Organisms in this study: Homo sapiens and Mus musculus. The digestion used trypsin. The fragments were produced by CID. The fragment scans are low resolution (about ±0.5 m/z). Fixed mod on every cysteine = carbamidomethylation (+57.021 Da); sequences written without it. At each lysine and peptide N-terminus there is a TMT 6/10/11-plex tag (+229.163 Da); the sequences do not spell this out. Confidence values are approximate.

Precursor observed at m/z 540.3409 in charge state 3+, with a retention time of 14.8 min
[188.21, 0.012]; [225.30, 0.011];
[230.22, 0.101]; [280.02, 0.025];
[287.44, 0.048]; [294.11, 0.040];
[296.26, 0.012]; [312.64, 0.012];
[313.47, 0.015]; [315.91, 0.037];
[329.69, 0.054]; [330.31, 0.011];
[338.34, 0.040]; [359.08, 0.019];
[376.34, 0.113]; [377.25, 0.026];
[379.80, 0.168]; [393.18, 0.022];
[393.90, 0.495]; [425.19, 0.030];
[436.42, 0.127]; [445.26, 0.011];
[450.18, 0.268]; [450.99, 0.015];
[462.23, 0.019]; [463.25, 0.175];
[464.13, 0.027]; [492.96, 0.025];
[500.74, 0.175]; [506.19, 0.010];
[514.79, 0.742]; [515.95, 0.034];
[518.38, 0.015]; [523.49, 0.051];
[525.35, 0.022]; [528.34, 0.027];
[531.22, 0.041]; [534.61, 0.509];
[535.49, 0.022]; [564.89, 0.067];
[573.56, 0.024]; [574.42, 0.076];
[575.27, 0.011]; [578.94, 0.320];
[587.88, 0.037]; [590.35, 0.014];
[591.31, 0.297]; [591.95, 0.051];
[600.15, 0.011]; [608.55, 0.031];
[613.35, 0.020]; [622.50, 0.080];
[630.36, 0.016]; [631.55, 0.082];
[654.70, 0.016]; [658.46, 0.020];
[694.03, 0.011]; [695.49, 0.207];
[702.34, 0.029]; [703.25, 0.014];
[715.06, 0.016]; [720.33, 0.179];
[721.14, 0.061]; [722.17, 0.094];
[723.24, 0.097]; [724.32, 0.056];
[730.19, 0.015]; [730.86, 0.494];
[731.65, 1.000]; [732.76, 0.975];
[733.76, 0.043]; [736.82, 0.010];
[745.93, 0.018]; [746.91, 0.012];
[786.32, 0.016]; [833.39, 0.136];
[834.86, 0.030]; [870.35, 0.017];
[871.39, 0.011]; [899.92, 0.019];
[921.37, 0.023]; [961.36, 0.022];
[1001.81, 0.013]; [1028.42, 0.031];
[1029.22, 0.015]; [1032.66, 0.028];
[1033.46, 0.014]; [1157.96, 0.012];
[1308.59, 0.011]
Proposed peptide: KAQLEQSK (confidence 99%)
Modified residues: only the fixed ones | Theoretical neutral mass: 1618.0022 Da | Mass error: -0.8 ppm | Explained intensity: 43% | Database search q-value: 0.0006
Marked peaks: {"b_1^2": 294.11, "b_2^2": 329.69, "y_1": 376.34, "y_1 isotope": 377.25, "b_3^2": 393.90, "b_4^2": 450.18, "y_2": 463.25, "y_2 isotope": 464.13, "b_5^2": 514.79, "prec-H2O^3": 534.61, "b_6^2": 578.94, "y_3": 591.31, "b_7-H2O^2": 613.35, "b_7^2": 622.50, "y_4-H2O": 702.34, "y_4-H2O isotope": 703.25, "y_4": 720.33, "y_4 isotope": 721.14, "y_5": 833.39, "y_6": 961.36, "y_7": 1032.66, "y_7 isotope": 1033.46}